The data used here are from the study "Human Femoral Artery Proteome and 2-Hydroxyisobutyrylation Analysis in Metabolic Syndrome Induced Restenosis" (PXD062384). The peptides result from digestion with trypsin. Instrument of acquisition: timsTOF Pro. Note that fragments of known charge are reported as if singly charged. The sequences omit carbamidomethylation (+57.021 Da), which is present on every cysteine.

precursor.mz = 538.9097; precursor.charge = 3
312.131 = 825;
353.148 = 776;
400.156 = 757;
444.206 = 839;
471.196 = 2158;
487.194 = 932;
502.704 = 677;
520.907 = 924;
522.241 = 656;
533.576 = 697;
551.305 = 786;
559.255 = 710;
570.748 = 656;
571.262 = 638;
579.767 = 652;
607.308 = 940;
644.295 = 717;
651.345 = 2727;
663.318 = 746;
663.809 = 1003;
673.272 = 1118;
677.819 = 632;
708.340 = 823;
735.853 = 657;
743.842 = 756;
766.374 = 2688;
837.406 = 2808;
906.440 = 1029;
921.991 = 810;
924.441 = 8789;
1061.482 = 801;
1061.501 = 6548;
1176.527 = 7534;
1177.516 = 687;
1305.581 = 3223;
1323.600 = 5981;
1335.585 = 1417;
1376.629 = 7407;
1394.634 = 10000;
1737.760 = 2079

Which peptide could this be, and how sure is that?
  GYAFN(+0.98)HSADFETVR	fairly high

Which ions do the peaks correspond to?
651.345 (y5); 766.374 (y6); 837.406 (y7); 924.441 (y8); 1061.501 (y9); 1176.527 (y10); 1323.600 (y11); 1394.634 (y12); 906.440 (y8-18); 579.767 (y10-18(2+)); 1305.581 (y11-18); 1376.629 (y12-18); 673.272 (b6-18); 471.196 (AFN(+0.98)H internal); 487.194 (FN(+0.98)HS internal)

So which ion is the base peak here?
m/z 1394.634 is due to y12, that is, the last 12 residues (AFNHSADFETVR), charge 1+.